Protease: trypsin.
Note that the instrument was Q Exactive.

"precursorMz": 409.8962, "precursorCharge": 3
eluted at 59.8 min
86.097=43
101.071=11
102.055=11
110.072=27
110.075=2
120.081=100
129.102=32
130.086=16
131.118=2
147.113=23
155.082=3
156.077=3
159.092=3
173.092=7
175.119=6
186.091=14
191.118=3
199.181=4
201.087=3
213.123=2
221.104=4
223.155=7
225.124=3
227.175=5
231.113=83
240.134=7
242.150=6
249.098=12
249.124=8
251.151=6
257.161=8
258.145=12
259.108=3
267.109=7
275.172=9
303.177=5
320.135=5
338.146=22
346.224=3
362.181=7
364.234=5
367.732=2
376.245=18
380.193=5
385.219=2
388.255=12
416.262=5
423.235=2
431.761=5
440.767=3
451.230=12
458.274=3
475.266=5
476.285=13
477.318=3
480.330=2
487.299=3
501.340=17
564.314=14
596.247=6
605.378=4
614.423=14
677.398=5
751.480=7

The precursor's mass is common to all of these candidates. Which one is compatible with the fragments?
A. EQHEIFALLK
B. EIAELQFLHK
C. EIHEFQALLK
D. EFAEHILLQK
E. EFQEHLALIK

D: EFAEHILLQK. The matched b and y ions number 1 for A, 1 for B, 2 for C, 9 for D and 2 for E.

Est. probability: 99%
Annotated peaks: 147.113: y(1); 275.172: y(2); 388.255: y(3); 501.340: y(4); 614.423: y(5); 751.480: y(6); 376.245: y(6)²⁺; 440.767: y(7)²⁺; 476.285: y(8)²⁺; 129.102: y(1)-H2O; 130.086: y(1)-NH3; 257.161: y(2)-H2O; 258.145: y(2)-NH3; 367.732: y(6)-NH3²⁺; 431.761: y(7)-H2O²⁺; 259.108: b(2)-H2O; 596.247: b(5)-H2O; 102.055: a(1); 249.124: a(2); 173.092: internal-AE-CO; 199.181: internal-IL-CO; 201.087: internal-AE; 223.155: internal-HI-CO; 227.175: internal-IL; 242.150: internal-LQ; 249.098: internal-EH-H2O; 251.151: internal-HI; 267.109: internal-EH; 320.135: internal-AEH-H2O; 338.146: internal-AEH; 362.181: internal-EHI-H2O; 364.234: internal-HIL; 380.193: internal-EHI; 451.230: internal-AEHI; 477.318: internal-HILL; 86.097: Imm-L/I; 101.071: Imm-Q; 110.072: Imm-H; 120.081: Imm-F